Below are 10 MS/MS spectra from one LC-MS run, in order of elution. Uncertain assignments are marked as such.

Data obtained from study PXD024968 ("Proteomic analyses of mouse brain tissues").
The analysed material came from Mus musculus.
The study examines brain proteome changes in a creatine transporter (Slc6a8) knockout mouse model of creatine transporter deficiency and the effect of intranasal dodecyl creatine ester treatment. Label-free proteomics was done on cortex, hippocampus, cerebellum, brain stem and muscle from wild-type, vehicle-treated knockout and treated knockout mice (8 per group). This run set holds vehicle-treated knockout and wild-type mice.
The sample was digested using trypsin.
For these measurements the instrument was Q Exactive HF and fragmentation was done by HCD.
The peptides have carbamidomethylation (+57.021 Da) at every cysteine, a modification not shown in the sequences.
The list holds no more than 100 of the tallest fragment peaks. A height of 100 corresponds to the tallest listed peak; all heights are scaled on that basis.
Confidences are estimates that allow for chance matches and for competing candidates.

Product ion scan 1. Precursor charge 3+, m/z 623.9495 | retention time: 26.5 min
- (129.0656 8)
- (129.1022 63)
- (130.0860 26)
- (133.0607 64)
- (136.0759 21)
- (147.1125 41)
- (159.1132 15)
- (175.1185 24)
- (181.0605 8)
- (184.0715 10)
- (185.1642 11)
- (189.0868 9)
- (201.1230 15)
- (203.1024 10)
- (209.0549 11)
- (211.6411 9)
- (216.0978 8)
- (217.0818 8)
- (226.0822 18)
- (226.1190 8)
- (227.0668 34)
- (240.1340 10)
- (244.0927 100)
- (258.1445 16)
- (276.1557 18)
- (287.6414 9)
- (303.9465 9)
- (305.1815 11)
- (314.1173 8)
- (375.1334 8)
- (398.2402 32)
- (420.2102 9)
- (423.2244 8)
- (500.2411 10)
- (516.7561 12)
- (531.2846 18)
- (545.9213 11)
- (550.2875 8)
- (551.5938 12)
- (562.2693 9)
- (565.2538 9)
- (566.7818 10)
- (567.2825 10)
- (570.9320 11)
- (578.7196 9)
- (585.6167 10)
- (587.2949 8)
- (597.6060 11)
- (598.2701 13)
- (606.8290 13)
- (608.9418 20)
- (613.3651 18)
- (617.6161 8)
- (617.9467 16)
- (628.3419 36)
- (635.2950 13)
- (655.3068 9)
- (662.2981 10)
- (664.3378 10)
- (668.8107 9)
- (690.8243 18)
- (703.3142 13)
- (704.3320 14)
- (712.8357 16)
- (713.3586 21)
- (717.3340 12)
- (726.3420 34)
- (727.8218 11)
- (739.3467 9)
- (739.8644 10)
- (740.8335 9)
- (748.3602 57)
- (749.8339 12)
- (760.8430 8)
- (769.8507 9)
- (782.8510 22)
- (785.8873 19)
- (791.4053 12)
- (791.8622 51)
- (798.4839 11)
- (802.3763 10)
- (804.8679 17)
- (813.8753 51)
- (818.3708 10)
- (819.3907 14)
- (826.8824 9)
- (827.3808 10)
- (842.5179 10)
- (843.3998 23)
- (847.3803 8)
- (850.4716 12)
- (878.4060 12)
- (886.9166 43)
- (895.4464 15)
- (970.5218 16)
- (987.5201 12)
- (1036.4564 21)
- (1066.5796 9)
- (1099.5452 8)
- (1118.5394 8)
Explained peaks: 147.1125: y1 +K | 613.3651: y5 | 842.5179: y7 +KT | 562.2693: y9^2 +QD[Cation:Ca] | 712.8357: y12^2 +ATE | 748.3602: y13^2 +A | 813.8753: y14^2 +M | 244.0927: b2 +DQ | 375.1334: b3 +M | 578.7196: b10^2 | 129.1022: y1-18 | 130.0860: y1-17 | 258.1445: y2-17 | 668.8107: y11-17^2 | 704.3320: y12-17^2 | 739.3467: y13-18^2 | 804.8679: y14-18^2 | 226.0822: b2-18 | 227.0668: b2-17 | 216.0978: a2 | 617.9467: precursor-18^3
ID: DQMAATEQDKTPLQQK with a calcium ion in place of two protons (+37.947 Da); the site is not settled 90%

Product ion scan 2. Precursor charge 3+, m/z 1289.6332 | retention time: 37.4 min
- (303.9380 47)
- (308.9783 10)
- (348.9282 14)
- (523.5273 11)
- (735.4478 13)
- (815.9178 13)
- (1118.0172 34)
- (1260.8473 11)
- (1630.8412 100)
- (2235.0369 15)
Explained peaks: -
ID: no confident match

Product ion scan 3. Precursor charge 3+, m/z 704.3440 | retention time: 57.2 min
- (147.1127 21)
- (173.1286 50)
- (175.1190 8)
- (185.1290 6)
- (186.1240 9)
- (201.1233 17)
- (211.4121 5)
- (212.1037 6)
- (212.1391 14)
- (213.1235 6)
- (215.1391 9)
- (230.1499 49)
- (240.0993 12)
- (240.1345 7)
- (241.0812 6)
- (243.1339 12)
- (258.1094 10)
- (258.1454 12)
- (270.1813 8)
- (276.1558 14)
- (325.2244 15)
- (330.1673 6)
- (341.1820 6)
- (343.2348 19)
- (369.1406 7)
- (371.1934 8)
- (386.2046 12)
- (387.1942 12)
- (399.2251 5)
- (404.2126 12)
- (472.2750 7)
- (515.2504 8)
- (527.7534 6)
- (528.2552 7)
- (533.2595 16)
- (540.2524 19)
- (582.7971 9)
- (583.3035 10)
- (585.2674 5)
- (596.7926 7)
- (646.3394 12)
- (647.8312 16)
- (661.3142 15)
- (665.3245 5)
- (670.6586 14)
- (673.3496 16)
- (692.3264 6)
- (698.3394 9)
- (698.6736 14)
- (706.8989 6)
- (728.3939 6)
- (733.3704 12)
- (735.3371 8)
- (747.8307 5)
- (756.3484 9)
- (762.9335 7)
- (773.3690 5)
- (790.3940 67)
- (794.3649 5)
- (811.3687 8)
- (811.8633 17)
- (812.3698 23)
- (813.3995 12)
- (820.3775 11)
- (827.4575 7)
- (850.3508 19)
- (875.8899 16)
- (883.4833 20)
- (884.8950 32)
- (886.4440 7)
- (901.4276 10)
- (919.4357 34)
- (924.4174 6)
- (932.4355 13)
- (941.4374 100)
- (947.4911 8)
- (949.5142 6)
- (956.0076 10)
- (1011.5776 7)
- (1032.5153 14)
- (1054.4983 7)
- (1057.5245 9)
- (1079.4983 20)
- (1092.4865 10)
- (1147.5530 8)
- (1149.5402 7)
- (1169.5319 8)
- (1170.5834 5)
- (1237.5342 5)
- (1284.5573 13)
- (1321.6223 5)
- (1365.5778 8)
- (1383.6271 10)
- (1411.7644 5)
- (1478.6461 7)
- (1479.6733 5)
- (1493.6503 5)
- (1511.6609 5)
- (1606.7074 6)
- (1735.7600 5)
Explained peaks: 147.1127: y1 +K | 276.1558: y2 +E | 404.2126: y3 +Q | 533.2595: y4 +E | 646.3394: y5 +L | 733.3704: y6 +S | 790.3940: y7 +G | 1054.4983: y9 +LE[Cation:Na] | 527.7534: y9^2 | 1169.5319: y10 +D | 585.2674: y10^2 | 1284.5573: y11 +D | 1383.6271: y12 +V | 692.3264: y12^2 | 1511.6609: y13 +Q | 756.3484: y13^2 | 820.3775: y14^2 +Q | 884.8950: y15^2 +E | 670.6586: y17^3 +KL | 230.1499: b2 +TK | 343.2348: b3 +L | 472.2750: b4 +E | 728.3939: b6 +QQ | 827.4575: b7 +V | 1057.5245: b9 +DD | 1170.5834: b10 +L | 1321.6223: b11 +E[Cation:Na] | 661.3142: b11^2 | 258.1454: y2-18 | 386.2046: y3-18 | 387.1942: y3-17 | 515.2504: y4-18 | 773.3690: y7-17 | 1493.6503: y13-18 | 747.8307: y13-17^2 | 811.3687: y14-18^2 | 811.8633: y14-17^2 | 875.8899: y15-18^2 | 932.4355: y16-18^2 | 212.1391: b2-18 | 213.1235: b2-17 | 325.2244: b3-18 | 583.3035: b5-17 | 698.3394: precursor-18^3 | 698.6736: precursor-17^3 | 173.1286: int. SL-28 | 201.1233: int. SL | 215.1391: int. LE-28 | 240.0993: int. EQ-18 | 243.1339: int. LE | 258.1094: int. EQ | 330.1673: int. SLE | 371.1934: int. LEQ | 528.2552: y9^2 iso1 | 812.3698: y14-17^2 iso1
ID: TKLEQQVDDLEGSLEQEK + a sodium ion in place of a proton (+21.982 Da) (site open) 90%

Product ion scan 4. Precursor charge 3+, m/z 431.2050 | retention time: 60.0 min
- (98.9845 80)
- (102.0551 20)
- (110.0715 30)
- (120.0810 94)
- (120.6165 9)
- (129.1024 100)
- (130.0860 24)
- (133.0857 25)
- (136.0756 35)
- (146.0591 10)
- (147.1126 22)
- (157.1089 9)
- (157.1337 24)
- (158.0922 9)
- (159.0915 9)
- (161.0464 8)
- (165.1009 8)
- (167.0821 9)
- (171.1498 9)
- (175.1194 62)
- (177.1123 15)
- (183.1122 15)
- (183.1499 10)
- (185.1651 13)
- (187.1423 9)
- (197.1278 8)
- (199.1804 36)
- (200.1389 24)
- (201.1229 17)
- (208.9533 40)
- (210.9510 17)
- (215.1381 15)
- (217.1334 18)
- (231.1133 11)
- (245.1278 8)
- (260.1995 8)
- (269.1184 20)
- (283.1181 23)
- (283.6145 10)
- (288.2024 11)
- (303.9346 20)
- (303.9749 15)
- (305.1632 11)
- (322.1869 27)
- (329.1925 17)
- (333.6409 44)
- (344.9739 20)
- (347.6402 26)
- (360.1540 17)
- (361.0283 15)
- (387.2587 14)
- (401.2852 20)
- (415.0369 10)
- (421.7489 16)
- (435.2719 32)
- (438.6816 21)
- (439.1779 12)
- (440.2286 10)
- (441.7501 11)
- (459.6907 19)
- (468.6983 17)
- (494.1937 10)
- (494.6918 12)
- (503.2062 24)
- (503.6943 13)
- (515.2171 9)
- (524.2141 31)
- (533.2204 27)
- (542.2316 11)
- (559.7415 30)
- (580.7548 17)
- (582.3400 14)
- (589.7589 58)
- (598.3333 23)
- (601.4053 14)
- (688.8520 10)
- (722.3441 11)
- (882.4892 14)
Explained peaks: 175.1194: y1 +R | 322.1869: y2 +F | 435.2719: y3 +I | 598.3333: y4 +Y | 468.6983: y7^2 +GNE[Cation:Ca] | 533.2204: y8^2 +E | 589.7589: y9^2 +I | 157.1089: y1-18 | 158.0922: y1-17 | 305.1632: y2-17 | 459.6907: y7-18^2 | 524.2141: y8-18^2 | 580.7548: y9-18^2 | 199.1804: a2 | 102.0551: Imm-E | 120.0810: Imm-F | 136.0756: Imm-Y
ID: LIEGNEYIFR plus a calcium ion in place of two protons (+37.947 Da), site not determined 45%; or LLEGNEYIFR + a calcium ion in place of two protons (+37.947 Da) (site open) 45%
Mass alone cannot separate the I and L versions.

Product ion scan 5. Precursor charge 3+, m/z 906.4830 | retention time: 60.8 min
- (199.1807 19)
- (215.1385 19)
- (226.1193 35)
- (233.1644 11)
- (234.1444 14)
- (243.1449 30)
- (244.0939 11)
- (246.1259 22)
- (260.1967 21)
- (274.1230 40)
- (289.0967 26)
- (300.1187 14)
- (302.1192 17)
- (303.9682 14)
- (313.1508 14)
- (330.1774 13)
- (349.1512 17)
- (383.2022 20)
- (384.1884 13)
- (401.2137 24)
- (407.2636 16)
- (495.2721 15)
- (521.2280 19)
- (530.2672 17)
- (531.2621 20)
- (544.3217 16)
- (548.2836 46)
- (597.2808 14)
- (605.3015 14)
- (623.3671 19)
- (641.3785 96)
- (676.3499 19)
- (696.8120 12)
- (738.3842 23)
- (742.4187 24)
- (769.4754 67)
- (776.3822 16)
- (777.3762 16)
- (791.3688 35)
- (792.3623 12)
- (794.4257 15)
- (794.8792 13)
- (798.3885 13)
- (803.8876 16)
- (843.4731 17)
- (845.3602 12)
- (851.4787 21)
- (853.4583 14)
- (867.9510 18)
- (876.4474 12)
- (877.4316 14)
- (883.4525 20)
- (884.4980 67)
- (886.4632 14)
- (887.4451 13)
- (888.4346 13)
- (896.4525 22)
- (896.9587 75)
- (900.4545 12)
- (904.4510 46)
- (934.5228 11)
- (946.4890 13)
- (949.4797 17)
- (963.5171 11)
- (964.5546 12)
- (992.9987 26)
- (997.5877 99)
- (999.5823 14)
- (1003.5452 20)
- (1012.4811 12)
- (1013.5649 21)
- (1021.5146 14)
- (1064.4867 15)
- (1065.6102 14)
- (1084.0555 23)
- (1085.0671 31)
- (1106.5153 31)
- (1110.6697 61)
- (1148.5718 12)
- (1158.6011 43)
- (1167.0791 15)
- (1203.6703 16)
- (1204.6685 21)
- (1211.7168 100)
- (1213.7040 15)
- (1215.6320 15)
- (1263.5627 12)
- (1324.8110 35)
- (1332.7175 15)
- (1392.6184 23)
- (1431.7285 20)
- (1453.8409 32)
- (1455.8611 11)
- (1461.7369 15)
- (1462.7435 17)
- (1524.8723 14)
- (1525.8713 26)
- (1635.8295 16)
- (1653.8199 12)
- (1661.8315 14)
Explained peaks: 260.1967: y2 +IK | 407.2636: y3 +F | 544.3217: y4 +H | 641.3785: y5 +P | 769.4754: y6 +K | 884.4980: y7 +D | 997.5877: y8 +I | 1110.6697: y9 +I | 1211.7168: y10 +T | 1324.8110: y11 +L | 1453.8409: y12 +E | 1524.8723: y13 +A | 963.5171: y16^2 +ICQ | 1085.0671: y19^2 +GAD | 1158.6011: y20^2 +F | 401.2137: b4 | 548.2836: b5 +F | 605.3015: b6 +G | 676.3499: b7 +A | 791.3688: b8 +D | 904.4510: b9 +I | 1064.4867: b10 +C | 1263.5627: b12 +QA | 1392.6184: b13 +E | 696.8120: b13^2 | 803.8876: b15^2 +LT | 383.2022: b4-18 | 384.1884: b4-17 | 530.2672: b5-18 | 531.2621: b5-17 | 794.8792: b15-18^2 | 900.4545: precursor-17^3 | 215.1385: int. LT | 243.1449: int. NK | 244.0939: int. GAD | 246.1259: int. IC-28 | 274.1230: int. IC | 289.0967: int. CQ | 330.1774: int. SNK | 495.2721: int. PHFI | 1525.8713: y13 iso1
ID: ASNKFGADICQAELTIIDKPHFIK as its M+1 isotope 99%
Modifications: only the fixed ones; Calculated monoisotopic mass: 2715.4054 Da; Bond coverage: 19 of 23

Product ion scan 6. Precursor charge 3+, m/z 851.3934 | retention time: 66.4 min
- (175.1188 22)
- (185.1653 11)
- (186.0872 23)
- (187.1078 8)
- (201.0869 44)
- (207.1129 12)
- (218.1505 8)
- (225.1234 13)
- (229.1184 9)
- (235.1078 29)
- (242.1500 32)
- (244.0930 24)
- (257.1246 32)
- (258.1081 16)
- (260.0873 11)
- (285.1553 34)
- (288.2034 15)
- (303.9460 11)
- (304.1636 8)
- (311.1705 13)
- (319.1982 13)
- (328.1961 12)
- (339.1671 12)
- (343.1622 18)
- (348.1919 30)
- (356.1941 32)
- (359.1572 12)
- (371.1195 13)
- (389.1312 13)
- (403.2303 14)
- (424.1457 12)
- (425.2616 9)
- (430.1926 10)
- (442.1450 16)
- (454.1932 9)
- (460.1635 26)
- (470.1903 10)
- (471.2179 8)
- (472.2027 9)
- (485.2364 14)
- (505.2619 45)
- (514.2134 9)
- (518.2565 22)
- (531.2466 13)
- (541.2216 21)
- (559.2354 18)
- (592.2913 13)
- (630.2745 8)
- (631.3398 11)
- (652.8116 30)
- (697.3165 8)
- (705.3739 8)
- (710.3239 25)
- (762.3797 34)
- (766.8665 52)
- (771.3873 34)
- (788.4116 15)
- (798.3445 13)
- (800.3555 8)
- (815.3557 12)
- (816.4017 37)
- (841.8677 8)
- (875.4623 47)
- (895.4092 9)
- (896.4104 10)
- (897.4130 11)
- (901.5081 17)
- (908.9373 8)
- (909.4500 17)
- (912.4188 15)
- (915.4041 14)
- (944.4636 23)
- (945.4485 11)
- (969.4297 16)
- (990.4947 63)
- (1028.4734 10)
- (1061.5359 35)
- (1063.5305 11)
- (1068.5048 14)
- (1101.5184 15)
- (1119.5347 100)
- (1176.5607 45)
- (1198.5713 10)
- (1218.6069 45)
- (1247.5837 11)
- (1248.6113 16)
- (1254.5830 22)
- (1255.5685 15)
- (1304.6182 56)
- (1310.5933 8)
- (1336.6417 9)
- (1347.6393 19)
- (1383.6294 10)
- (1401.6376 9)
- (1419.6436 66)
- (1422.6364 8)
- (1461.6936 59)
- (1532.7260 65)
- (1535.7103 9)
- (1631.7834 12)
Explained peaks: -
ID: unidentified

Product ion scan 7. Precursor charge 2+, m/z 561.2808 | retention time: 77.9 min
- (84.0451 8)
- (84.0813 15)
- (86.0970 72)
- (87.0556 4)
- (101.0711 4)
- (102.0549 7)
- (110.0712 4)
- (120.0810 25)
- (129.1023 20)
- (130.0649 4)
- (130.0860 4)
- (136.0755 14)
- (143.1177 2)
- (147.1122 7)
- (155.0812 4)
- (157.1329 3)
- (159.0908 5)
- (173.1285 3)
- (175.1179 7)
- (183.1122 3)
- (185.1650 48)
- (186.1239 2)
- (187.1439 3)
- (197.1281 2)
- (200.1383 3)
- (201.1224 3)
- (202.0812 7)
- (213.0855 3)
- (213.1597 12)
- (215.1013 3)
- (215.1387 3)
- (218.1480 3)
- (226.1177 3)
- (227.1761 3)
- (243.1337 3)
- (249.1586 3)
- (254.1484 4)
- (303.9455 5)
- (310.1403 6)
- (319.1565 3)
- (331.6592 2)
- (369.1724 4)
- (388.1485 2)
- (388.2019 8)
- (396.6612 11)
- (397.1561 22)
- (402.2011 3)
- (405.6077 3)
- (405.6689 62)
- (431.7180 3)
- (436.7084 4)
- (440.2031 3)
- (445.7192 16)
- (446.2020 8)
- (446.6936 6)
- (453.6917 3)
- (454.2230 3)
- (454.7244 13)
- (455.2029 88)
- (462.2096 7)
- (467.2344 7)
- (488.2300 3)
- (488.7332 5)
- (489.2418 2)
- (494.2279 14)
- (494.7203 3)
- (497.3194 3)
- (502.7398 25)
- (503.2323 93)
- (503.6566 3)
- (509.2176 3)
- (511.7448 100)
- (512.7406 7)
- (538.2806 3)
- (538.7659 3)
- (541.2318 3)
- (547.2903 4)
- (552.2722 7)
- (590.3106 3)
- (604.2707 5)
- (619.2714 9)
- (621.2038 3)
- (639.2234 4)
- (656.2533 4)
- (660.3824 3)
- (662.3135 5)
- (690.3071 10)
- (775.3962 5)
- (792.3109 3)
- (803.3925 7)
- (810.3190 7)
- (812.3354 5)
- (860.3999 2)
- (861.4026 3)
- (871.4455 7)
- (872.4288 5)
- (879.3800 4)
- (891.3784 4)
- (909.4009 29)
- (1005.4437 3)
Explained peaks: 319.1565: y3 +SNV | 656.2533: y6 +D[Cation:Ca]AL | 812.3354: y8 +GV | 909.4009: y9 +P | 213.1597: b2 +VL | 619.2714: b6 | 690.3071: b7 +A | 803.3925: b8 +L | 215.1013: y2-17 | 639.2234: y6-17 | 891.3784: y9-18 | 1005.4437: y10-17 | 872.4288: b9-18 | 185.1650: a2 | 662.3135: a7 | 775.3962: a8 | 552.2722: precursor-18^2 | 254.1484: int. PGV | 86.0970: Imm-L/I | 87.0556: Imm-N
ID: VLPGVDALSNV + a calcium ion in place of two protons (+37.947 Da) (site open) 75%

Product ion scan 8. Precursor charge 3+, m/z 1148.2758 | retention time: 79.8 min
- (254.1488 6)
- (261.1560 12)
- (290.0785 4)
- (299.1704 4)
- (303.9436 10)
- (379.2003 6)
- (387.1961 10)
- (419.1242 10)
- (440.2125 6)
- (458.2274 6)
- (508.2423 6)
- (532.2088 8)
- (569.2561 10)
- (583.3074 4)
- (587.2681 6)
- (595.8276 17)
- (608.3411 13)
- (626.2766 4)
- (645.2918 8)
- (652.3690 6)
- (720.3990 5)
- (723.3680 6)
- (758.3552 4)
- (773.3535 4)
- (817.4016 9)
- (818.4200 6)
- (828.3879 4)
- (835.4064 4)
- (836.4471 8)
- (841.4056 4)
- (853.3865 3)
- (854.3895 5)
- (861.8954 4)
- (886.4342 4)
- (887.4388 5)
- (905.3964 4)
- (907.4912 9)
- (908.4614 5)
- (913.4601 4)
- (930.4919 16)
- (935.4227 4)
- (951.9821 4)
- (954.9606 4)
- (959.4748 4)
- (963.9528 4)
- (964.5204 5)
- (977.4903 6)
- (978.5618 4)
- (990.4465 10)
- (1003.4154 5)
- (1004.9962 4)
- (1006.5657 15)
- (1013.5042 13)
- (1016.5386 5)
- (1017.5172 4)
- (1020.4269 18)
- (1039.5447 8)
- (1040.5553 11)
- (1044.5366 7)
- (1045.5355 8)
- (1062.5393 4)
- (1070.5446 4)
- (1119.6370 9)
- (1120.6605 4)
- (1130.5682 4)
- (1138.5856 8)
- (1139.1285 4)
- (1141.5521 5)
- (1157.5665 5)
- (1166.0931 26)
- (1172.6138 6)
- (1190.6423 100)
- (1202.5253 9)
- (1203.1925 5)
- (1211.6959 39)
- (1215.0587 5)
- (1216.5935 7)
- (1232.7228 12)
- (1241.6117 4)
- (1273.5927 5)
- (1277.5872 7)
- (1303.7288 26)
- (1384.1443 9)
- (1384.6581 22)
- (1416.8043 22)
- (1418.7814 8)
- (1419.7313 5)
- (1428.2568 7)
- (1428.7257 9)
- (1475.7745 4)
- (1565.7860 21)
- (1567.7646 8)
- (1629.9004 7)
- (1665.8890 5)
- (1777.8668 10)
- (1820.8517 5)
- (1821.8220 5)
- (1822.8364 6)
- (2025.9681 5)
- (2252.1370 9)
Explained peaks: 261.1560: y2 +NK | 608.3411: y5 +SFI | 723.3680: y6 +D | 836.4471: y7 +L | 1190.6423: y10 +PEK | 595.8276: y10^2 | 1303.7288: y11 +I | 652.3690: y11^2 | 1416.8043: y12 +I | 1629.9004: y14 +NV | 1211.6959: y21^2 | 1428.2568: y25^2 | 458.2274: b5 | 587.2681: b6 +E | 905.3964: b9 +GNF | 1020.4269: b10 +D | 1273.5927: b12 +PR | 963.9528: b18^2 | 2025.9681: b19 +V | 1013.5042: b19^2 | 2252.1370: b21 +II | 1172.6138: y10-18 | 1203.1925: y21-17^2 | 1419.7313: y25-17^2 | 254.1488: b3-18 | 440.2125: b5-18 | 569.2561: b6-18 | 626.2766: b7-18 | 1003.4154: b10-17 | 841.4056: b16-18^2 | 954.9606: b18-18^2 | 1004.9962: b19-17^2 | 1166.0931: b22-18^2 | 583.3074: int. PEKLD
ID: ATVDAEGNFDPRPVETLNVIIPEKLDSFINK as its M+1 isotope 90%
Modifications: none; Calculated monoisotopic mass: 3440.7828 Da; Bond coverage: 14 of 30

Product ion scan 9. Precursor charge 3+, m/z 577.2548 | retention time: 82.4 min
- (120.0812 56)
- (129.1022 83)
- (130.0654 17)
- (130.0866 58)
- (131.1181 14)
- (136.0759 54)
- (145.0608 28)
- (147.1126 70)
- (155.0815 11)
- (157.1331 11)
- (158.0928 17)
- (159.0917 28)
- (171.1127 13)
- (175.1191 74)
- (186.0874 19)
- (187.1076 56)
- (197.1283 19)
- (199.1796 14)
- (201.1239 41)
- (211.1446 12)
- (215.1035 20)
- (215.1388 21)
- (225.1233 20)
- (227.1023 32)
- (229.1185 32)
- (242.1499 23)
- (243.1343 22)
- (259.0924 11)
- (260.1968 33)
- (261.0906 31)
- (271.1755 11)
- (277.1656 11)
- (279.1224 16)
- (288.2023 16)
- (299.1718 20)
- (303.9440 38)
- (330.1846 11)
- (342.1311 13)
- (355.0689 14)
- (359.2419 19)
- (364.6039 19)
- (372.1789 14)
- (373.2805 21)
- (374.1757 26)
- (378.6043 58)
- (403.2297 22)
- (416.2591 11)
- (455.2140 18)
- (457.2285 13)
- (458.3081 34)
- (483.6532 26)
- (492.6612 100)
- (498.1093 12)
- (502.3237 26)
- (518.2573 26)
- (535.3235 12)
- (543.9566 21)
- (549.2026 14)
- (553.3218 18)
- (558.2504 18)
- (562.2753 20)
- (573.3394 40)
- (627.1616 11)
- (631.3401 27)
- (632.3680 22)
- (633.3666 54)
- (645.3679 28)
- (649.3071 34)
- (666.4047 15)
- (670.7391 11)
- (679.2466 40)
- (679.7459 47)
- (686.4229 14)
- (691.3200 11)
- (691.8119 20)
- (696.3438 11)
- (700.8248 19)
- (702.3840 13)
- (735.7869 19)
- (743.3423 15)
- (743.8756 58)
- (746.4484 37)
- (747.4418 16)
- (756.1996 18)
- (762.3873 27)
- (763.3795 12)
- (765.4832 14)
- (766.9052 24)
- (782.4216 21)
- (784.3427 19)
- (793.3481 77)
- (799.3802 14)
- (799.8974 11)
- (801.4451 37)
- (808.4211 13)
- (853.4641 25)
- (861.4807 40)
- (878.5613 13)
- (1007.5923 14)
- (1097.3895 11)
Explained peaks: 147.1126: y1 +K | 260.1968: y2 +L | 373.2805: y3 +L | 502.3237: y4 +E | 633.3666: y5 +M | 746.4484: y6 +I | 861.4807: y7 +D | 793.3481: y13^2 | 558.2504: y14^3 +S | 145.0608: b2 +GS | 498.1093: b5 +GE[Cation:Ca]E | 627.1616: b6 +E | 756.1996: b7 +E | 1097.3895: b10 +IDI | 129.1022: y1-18 | 130.0866: y1-17 | 784.3427: y13-18^2
ID: GSGEEEEIDIMELLK plus a calcium ion in place of two protons (+37.947 Da), site not determined 90%

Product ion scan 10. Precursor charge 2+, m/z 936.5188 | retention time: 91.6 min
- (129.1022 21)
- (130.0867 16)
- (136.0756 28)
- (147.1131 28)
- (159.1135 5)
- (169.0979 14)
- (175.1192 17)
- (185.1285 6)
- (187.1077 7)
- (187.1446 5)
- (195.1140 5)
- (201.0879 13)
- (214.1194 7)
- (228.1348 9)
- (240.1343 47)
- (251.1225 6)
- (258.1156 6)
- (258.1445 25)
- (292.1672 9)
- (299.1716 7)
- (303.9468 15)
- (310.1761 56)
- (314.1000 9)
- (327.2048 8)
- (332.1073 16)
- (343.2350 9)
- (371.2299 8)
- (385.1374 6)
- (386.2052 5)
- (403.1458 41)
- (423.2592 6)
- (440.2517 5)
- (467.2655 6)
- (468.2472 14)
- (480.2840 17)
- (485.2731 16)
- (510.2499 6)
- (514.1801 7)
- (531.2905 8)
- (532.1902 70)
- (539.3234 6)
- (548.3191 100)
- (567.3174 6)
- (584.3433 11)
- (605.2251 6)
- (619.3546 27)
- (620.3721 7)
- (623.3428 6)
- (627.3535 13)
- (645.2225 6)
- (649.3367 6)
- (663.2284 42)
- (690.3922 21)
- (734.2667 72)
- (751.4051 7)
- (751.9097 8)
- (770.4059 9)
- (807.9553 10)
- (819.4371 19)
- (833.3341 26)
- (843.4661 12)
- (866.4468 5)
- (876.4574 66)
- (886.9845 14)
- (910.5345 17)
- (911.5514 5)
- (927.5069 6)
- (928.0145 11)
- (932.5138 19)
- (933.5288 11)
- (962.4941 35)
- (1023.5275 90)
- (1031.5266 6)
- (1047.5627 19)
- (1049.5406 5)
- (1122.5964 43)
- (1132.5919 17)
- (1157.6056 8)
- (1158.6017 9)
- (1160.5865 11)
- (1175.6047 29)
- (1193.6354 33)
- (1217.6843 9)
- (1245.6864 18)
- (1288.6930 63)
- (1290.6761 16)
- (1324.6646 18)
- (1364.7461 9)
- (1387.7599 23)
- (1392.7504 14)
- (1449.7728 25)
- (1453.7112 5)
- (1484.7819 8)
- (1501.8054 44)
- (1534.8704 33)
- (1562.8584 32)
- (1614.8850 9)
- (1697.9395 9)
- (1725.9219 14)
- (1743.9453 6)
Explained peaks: 147.1131: y1 +K | 310.1761: y2 +Y | 423.2592: y3 +L | 480.2840: y4 +G | 627.3535: y5 +F | 910.5345: y8 +LGL | 1175.6047: y10 +QD[Cation:Na] | 1288.6930: y11 +L | 1387.7599: y12 +V | 1501.8054: y13 +N | 751.4051: y13^2 | 1614.8850: y14 +L | 807.9553: y14^2 | 843.4661: y15^2 +A | 886.9845: y16^2 +S | 187.1077: b2 +VS | 258.1445: b3 +A | 371.2299: b4 +L | 485.2731: b5 +N | 584.3433: b6 +V | 962.4941: b9 +LQD[Cation:Na] | 1132.5919: b11 +LG | 1245.6864: b12 +L | 1392.7504: b13 +F | 1449.7728: b14 +G | 1562.8584: b15 +L | 1725.9219: b16 +Y | 129.1022: y1-18 | 130.0867: y1-17 | 292.1672: y2-18 | 1157.6056: y10-18 | 1484.7819: y13-17 | 169.0979: b2-18 | 240.1343: b3-18 | 467.2655: b5-18 | 468.2472: b5-17 | 567.3174: b6-17 | 159.1135: a2 | 343.2350: a4 | 1217.6843: a12 | 1534.8704: a15 | 927.5069: precursor-18^2 | 928.0145: precursor-17^2 | 185.1285: int. AL | 214.1194: int. NV | 228.1348: int. LN | 299.1716: int. ALN | 327.2048: int. LNV | 386.2052: int. SALN | 136.0756: Imm-Y | 751.9097: y13^2 iso1 | 1158.6017: y10-18 iso1
ID: VSALNVLQDLGLFGLYK + a sodium ion in place of a proton (+21.982 Da) (site open) 90%